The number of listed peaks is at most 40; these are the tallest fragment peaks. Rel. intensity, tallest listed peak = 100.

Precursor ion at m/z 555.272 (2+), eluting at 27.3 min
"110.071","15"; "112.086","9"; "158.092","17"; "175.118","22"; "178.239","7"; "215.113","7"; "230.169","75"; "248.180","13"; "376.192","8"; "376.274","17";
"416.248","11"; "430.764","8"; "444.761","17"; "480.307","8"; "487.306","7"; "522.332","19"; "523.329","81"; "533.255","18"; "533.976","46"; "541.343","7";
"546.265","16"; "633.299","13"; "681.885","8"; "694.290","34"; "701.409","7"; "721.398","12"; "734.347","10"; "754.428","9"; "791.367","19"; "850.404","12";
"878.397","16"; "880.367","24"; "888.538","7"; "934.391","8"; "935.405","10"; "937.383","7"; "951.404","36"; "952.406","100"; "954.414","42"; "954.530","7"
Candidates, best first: {"[TMT6plex]-WGC[Carbamidomethyl]TGSGR": 0.99}
Matched intensity: 33%
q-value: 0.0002
From protein: AB hydrolase-1 domain-containing protein (EPHX2, A0ABI7ZL20)
Protein positions: 474-481
Organism: Felis catus
Measured neutral mass: 1108.529 Da
Fragment assignments:
ion	m/z
imm(R-17)	112.086
y(1)-17	158.092
y(1)	175.118
y(2)-17	215.113
cleaved tag	230.169
y(4)	376.192
b(1)	416.248
precursor-18(2+)	546.265
b(3)	633.299
y(7)	694.290
b(4)	734.347
b(5)	791.367
a(6)	850.404
b(6)	878.397

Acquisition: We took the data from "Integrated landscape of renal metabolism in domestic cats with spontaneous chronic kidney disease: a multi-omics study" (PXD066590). The sample was prepared from Felis catus. Experimental condition: material: kidney cortex. Digested with trypsin. Spectra from Orbitrap Fusion Lumos.